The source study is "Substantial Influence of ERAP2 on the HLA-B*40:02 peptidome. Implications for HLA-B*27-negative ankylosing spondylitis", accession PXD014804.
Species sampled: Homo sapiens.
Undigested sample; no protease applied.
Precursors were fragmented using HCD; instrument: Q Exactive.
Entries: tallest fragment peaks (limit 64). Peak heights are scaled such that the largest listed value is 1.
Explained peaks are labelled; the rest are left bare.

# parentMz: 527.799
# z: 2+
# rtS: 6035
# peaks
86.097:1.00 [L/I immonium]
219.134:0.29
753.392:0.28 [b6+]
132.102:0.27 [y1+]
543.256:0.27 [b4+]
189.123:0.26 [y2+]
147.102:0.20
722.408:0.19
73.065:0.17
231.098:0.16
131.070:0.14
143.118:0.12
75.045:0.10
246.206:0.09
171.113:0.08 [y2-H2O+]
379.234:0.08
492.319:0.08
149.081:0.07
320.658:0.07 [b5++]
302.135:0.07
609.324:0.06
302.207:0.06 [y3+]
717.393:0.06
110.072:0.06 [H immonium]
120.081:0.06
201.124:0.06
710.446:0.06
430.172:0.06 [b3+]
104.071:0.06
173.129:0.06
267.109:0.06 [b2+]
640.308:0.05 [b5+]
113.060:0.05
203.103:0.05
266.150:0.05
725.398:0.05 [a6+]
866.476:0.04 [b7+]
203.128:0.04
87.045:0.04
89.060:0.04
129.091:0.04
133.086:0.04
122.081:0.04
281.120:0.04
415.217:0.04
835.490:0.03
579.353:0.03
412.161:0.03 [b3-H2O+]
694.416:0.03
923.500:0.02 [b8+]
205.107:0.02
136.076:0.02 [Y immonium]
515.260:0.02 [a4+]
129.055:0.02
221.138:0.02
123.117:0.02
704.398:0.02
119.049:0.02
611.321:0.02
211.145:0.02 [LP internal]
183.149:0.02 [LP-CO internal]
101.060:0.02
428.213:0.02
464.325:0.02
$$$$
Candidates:
1. HEYLPILGL [0.99]
PTMs: none
Monoisotopic mass: 1053.5859 Da
Bonds covered: 7 of 8
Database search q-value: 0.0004
Source protein: Aspartate aminotransferase, cytoplasmic (GOT1, P17174)
Location: 69-77
Taxon: Homo sapiens
Looks chimeric with: TEIPPALISL, charge 2, m/z 527.31; its peaks: y2+ 219.13; b2+ 231.10; b6+ 609.32; y7+ 710.45; b7+ 722.41; b8+ 835.49